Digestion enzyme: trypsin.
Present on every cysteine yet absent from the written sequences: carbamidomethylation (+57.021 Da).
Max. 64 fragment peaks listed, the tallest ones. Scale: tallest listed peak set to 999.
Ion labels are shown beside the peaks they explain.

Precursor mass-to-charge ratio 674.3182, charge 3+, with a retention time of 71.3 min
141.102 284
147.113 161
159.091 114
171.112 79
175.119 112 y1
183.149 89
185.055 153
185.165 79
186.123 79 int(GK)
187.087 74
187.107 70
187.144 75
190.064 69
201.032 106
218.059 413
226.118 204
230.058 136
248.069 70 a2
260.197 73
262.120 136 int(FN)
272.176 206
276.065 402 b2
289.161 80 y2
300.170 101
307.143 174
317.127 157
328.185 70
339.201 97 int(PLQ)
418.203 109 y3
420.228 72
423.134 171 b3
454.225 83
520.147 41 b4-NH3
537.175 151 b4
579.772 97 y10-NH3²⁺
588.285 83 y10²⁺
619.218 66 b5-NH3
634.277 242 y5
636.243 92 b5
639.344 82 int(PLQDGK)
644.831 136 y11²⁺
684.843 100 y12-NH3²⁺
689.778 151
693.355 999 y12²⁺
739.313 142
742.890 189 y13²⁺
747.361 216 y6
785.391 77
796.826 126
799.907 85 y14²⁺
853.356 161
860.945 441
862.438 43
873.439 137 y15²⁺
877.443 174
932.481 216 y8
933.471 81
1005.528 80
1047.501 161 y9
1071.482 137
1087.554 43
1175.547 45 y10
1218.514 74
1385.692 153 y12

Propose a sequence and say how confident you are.
CDFNVPLQDGKITDENR (99%)

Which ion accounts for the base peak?
m/z 693.355 = y12²⁺; the last 12 residues (PLQDGKITDENR), charge 2+.